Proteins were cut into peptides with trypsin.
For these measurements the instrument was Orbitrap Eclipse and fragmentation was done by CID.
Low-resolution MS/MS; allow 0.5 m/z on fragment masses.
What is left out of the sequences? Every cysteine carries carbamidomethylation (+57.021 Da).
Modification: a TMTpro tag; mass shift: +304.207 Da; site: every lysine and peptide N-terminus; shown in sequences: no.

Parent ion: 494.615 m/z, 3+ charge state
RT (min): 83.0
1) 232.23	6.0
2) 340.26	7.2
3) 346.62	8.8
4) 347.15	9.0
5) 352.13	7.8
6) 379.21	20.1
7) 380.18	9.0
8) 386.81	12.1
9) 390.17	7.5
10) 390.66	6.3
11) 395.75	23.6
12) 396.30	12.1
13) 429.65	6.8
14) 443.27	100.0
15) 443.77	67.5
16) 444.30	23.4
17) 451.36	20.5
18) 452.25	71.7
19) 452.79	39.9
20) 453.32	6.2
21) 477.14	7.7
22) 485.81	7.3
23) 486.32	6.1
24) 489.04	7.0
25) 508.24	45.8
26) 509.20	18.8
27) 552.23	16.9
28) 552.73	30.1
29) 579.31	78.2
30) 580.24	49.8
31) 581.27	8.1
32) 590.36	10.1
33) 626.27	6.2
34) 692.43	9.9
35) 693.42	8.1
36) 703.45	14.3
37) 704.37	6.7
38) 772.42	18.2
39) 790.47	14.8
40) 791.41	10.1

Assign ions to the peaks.
232.23 [y2 +GR]; 379.21 [y3 +F]; 508.24 [y4 +E]; 579.31 [y5 +A]; 692.43 [y6 +L]; 347.15 [y6 2+]; 390.17 [y7 2+ +S]; 590.36 [b3 +VAD]; 703.45 [b4 +L]; 790.47 [b5 +S]; 395.75 [b5 2+]; 452.25 [b6 2+ +L]; 552.73 [b8 2+ +AE]; 772.42 [b5-H2O]; 386.81 [b5-H2O 2+]; 443.27 [b6-H2O 2+]; 509.20 [y4 isotope]; 704.37 [b4 isotope]

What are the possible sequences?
{"VADLSLAEFGR": "very high, 99%"}

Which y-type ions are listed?
y2, y3, y4, y5, y6 and y7.

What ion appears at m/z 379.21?
The peak at m/z 379.21 is assigned to y3, which represents the last 3 residues (FGR), charge 1+.

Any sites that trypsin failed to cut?
No missed cleavages.

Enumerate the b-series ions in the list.
b3, b4, b5, b6 and b8.